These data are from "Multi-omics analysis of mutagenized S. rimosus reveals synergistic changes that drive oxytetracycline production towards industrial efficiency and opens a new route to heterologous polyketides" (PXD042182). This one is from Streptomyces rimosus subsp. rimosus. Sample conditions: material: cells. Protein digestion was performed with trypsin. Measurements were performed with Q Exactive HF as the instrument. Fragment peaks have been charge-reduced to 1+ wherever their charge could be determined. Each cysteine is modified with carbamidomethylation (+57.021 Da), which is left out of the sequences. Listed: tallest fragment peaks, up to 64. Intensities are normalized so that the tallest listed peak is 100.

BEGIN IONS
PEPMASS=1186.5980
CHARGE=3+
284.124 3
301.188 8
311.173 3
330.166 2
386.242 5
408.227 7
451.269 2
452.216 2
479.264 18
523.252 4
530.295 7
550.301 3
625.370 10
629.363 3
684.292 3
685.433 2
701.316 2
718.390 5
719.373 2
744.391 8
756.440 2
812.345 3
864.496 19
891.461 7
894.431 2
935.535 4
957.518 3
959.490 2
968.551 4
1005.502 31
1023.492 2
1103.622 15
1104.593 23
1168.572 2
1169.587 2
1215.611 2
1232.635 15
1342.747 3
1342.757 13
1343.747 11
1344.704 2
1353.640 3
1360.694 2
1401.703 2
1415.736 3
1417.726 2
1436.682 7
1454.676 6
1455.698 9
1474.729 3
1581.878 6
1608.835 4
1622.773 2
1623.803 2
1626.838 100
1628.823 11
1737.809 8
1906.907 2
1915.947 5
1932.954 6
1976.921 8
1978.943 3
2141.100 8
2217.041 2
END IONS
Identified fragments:
* 284.124 = int. PDA
* 311.173 = int. APAA
* 386.242 = y4
* 408.227 = int. PAAPA
* 452.216 = int. PDAPA
* 479.264 = int. PAAPAA
* 523.252 = int. PDAPAA
* 625.370 = y7
* 864.496 = y10
* 894.431 = b9
* 935.535 = y11
* 1103.622 = y13
* 1342.747 = y16
* 1353.640 = b14
* 1436.682 = b15-H2O
* 1454.676 = b15
* 1581.878 = y19
* 1737.809 = b18
* 1976.921 = b21
ID: EAGTAEVVHETGTATPDAPAAPAAPAAPAAPAAPAAPAAK
How sure: probable, 90%
Could also be: none close
Mods: none | Molecular formula: C155H245N43O53 | Cleavages seen: 11 of 39 | Source protein: IgA FC receptor (bag, A0ABY3ZB99) | Precursor neutral mass: 3556.772 Da